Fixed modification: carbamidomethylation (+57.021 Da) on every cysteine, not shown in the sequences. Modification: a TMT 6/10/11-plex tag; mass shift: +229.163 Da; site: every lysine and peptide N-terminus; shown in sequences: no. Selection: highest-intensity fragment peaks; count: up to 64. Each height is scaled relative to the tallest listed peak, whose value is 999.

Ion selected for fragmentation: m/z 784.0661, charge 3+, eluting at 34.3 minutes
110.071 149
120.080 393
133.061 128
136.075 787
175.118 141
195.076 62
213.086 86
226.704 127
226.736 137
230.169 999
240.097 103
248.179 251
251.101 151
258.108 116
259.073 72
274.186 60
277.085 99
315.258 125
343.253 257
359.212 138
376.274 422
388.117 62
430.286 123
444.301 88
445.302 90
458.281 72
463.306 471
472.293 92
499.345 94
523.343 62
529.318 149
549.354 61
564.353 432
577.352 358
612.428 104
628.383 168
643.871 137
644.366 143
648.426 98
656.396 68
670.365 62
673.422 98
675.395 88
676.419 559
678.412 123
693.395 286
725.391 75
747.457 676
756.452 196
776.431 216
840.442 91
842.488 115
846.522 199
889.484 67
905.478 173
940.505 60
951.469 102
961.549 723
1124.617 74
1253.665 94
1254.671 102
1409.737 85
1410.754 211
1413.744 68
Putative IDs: {"LSFVAVDYEQEM(ox)ETSK": "99%"}
Backbone bonds with an ion: 13 of 15; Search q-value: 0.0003
Identified fragments:
230.169 → whole tag
136.075 → Imm-Y
961.549 → b7
747.457 → b5
676.419 → b4
463.306 → y2
564.353 → y3
376.274 → y1
120.080 → Imm-F
577.352 → b3
693.395 → y4
343.253 → b1
776.431 → y5-CH4SO
846.522 → b6
905.478 → y6-CH4SO
315.258 → a1
430.286 → b2
258.108 → int(EQ)
240.097 → int(EQ-H2O)
951.469 → y6-H2O
1254.671 → b9 isotope
277.085 → int(EM(ox))
648.426 → a4
1253.665 → b9
445.302 → y2-H2O
675.395 → y4-H2O
1124.617 → b8
259.073 → int(EM(ox)-H2O)
549.354 → a3

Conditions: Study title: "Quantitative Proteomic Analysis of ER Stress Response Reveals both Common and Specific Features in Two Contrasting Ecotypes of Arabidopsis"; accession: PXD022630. The analysed material came from Arabidopsis thaliana. Experimental condition: material: whole seedlings. Cleaved with trypsin. The peptide ions were fragmented by HCD; the mass spectrometer was Q Exactive.